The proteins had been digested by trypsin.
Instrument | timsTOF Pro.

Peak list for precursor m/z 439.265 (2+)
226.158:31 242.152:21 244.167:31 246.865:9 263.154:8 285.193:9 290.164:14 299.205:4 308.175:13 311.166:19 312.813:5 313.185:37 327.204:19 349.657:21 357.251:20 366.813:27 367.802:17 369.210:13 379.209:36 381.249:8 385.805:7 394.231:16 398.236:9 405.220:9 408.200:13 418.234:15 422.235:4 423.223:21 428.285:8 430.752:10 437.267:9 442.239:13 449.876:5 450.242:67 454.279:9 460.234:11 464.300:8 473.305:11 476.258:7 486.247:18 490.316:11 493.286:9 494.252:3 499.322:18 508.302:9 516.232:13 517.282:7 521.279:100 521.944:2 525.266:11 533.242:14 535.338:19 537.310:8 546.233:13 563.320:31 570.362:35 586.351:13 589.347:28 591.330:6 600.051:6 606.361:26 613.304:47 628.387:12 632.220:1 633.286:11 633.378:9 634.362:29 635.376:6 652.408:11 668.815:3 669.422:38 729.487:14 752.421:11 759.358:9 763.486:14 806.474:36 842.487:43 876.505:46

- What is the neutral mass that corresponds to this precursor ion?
  It is 876.515 Da, since (m/z − 1.00728) × 2 gives that value.

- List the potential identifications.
  AHVAAALPK
Certainty: 0.99
Also possible: none

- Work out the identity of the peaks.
  - 244.167: y2
- 290.164: b3-18
- 308.175: b3
- 313.185: int. VAAA
- 327.204: int. AAAL
- 357.251: y3
- 379.209: b4
- 428.285: y4
- 430.752: parent-17^2
- 450.242: b5
- 493.286: a6
- 499.322: y5
- 521.279: b6
- 570.362: y6
- 634.362: b7
- 652.408: y7-17
- 669.422: y7
- 806.474: y8

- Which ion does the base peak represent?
  Identity of m/z 521.279: b6 - the first 6 residues (AHVAAA), charge 1+.

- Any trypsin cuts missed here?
  No missed cleavages.

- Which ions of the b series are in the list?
  b3, b4, b5, b6 and b7.

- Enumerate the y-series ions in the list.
  y2, y3, y4, y5, y6, y7 and y8.